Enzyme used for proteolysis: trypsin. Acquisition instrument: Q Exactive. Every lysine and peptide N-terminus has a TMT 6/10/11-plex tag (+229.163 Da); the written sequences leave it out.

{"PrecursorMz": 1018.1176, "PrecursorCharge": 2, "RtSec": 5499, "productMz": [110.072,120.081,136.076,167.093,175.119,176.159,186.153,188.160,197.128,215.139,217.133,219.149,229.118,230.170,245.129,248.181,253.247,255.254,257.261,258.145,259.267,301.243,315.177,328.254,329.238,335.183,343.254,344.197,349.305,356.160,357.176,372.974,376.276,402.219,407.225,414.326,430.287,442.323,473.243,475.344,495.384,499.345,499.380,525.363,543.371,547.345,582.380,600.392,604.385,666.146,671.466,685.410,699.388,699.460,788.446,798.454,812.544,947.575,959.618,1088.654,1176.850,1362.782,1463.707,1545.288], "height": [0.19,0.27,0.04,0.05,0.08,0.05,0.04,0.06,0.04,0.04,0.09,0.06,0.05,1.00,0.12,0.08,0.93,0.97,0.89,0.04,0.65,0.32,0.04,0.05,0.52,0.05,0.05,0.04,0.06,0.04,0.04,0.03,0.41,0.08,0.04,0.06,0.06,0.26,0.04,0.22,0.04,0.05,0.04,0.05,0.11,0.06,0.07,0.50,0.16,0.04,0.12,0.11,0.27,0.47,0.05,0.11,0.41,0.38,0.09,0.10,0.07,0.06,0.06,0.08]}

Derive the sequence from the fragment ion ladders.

Precursor (2+) at m/z 1018.1176: neutral mass 2034.221 Da.

The y series goes from the C-terminus, and its starting value is water plus a proton (19.018):
y1 376.276: +357.258 = K(+229.16)
y2 475.344: +99.068 = V
y3 604.385: +129.041 = E
y? 947.575: +343.190 = residues left unassigned
What remains between the final y ion and the whole peptide (MH+)? 1087.65 = residues left unassigned

Start at 1.007 (a proton) and follow the b series from the N-terminus:
b1 329.238: +328.231 = V with the terminal +229.16
b2 442.323: +113.085 = L/I
b3 543.371: +101.048 = T
b4 600.392: +57.021 = G
b5 699.460: +99.068 = V
b6 812.544: +113.084 = L/I
b7 959.618: +147.074 = F
b8 1088.654: +129.036 = E

These steps get as far as VLTGVLFE[gap 343.190]EVK, leaving the gaps open. L is written for L/I.

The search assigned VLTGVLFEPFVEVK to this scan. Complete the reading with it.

PFV weighs 343.190, for the gap of 343.190.
Whole peptide: calculated 2034.217 Da, measured 2034.221.

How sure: 0.99
Peak identities:
m/z 230.170: intact tag
m/z 329.238: b1+
m/z 600.392: b4+
m/z 699.460: b5+
m/z 812.544: b6+
m/z 376.276: y1+
m/z 947.575: y6+
m/z 301.243: a1+
m/z 120.081: F immonium
m/z 442.323: b2+
m/z 475.344: y2+
m/z 604.385: y3+
m/z 671.466: a5+
m/z 543.371: b3+
m/z 1088.654: b8+
m/z 959.618: b7+
m/z 582.380: b4-H2O+
m/z 414.326: a2+
m/z 525.363: b3-H2O+
m/z 788.446: y12-H2O++
m/z 473.243: internal-EPFV
m/z 344.197: internal-PFV
m/z 258.145: internal-TGV